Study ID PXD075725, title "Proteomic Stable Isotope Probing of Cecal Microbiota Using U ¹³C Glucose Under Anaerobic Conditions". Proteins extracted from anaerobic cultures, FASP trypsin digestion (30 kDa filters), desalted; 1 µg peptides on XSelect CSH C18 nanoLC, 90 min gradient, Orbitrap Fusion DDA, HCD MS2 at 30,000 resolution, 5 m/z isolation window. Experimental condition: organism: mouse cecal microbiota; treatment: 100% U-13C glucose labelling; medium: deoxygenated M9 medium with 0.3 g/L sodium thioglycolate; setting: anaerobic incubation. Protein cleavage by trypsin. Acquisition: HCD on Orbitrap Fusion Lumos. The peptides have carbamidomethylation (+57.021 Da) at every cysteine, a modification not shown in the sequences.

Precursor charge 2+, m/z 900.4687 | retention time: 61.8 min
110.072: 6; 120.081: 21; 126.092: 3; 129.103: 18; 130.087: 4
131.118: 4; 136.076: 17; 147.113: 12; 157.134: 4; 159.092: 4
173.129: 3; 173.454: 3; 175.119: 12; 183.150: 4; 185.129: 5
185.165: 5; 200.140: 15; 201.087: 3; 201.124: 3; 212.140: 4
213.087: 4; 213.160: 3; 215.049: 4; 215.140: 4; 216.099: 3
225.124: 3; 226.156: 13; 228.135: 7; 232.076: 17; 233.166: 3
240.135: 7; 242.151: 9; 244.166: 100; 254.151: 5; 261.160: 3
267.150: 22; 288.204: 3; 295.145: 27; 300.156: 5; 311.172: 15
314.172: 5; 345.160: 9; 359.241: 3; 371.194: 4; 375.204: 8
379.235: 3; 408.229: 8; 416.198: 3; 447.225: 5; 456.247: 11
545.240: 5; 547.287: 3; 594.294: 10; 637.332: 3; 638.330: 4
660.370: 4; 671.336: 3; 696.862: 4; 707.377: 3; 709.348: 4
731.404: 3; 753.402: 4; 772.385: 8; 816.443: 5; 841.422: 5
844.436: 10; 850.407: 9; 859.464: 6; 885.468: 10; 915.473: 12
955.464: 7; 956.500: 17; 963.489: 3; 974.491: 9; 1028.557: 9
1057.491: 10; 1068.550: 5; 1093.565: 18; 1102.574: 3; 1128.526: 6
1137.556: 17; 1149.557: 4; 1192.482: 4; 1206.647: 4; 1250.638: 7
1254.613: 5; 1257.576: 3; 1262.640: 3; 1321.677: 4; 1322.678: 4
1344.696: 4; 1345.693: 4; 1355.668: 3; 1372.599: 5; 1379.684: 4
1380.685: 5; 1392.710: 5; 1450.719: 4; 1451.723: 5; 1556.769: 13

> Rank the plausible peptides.
* FFIADLHALTTNPDPK (prob. 99%)

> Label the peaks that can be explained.
m/z 110.072: H immonium
m/z 120.081: F immonium
m/z 129.103: y1-H2O
m/z 130.087: y1-NH3
m/z 147.113: y1
m/z 157.134: internal IA-CO
m/z 185.129: internal IA
m/z 213.087: internal PD
m/z 215.140: internal LT
m/z 216.099: internal TN
m/z 226.156: y2-H2O
m/z 233.166: internal FI-CO
m/z 244.166: y2
m/z 261.160: internal FI
m/z 267.150: a2
m/z 295.145: b2
m/z 300.156: internal IAD
m/z 408.229: b3
m/z 447.225: internal FIAD
m/z 456.247: y4
m/z 547.287: y10^2
m/z 594.294: b5
m/z 671.336: y6
m/z 696.862: y13^2
m/z 707.377: b6
m/z 753.402: y14^2
m/z 772.385: y7
m/z 816.443: a7
m/z 844.436: b7
m/z 885.468: y8
m/z 915.473: b8
m/z 956.500: y9
m/z 1028.557: b9
m/z 1093.565: y10
m/z 1206.647: y11
m/z 1321.677: y12
m/z 1322.678: y12 13C
m/z 1344.696: b12
m/z 1345.693: b12 13C
m/z 1392.710: y13
m/z 1556.769: b14

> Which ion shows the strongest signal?
At m/z 244.166: y2, corresponding to the last 2 residues (PK), charge 1+.

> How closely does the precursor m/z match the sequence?
The theoretical value, m/z 900.4700, yields a relative error of -1.4 ppm.

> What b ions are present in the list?
b2, b3, b5, b6, b7, b8, b9, b12 and b14.

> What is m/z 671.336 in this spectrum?
At m/z 671.336: y6, corresponding to the last 6 residues (TNPDPK), charge 1+.